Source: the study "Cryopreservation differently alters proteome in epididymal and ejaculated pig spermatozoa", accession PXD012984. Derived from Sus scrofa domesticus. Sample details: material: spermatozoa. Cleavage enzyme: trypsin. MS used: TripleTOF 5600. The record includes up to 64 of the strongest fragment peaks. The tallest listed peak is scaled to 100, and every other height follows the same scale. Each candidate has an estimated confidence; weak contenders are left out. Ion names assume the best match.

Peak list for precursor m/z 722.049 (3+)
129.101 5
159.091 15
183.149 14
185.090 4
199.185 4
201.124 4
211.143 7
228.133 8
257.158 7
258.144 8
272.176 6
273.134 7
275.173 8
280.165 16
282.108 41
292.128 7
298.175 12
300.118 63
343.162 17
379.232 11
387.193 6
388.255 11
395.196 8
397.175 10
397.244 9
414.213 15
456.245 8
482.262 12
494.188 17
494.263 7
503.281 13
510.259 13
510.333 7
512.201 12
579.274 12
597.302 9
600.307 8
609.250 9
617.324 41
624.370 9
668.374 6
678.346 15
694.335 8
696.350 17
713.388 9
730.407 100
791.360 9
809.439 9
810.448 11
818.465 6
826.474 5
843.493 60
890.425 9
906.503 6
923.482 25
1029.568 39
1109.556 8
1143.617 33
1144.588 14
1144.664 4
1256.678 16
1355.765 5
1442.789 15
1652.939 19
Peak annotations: y(2) +QK (275.173), y(3) +L (388.255), y(4) +D (503.281), y(5) +N (617.324), y(6) +L (730.407), y(7) +L (843.493), y(8) +W (1029.568), y(9) +N (1143.617), y(10) +L (1256.678), y(11) +V (1355.765), y(12) +S (1442.789), y(14) +PI (1652.939), b(4) (397.175), b(5) +D (512.201), b(6) +P (609.250), y(1)-H2O (129.101), y(2)-H2O (257.158), y(2)-NH3 (258.144), y(5)-NH3 (600.307), y(6)-NH3 (713.388), y(7)-NH3 (826.474), y(14)-NH3++ (818.465), b(3)-H2O (292.128), b(5)-H2O (494.188), b(8)-H2O (791.360), b(9)-H2O (890.425), a(2) (185.090), PI-CO internal (183.149), IS internal (201.124), PI internal (211.143), LN internal (228.133), PIS-H2O internal (280.165), PSD-H2O internal (282.108), PIS internal (298.175), PSD internal (300.118), LND internal (343.162), PISV internal (397.244), LNW internal (414.213), LLND internal (456.245), PSDPI internal (510.259), PISVLN internal (624.370), Imm-W (159.091)
Peptide: (pyro)-QTPSDPISVLNWLLNDLQK [almost certain]
Molecular formula: C98H154N24O31
Calculated mass: 2163.1212 Da
Backbone bonds with an ion: 14 of 18
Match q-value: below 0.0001
Source protein: A-kinase anchoring protein 4 (AKAP4, A0A286ZWH7)
Position in protein: 108-126
Protein's organism: Sus scrofa
Neutral mass: 2163.125 Da
Residues whose order the peaks leave open: Q1-S4, Q18-K19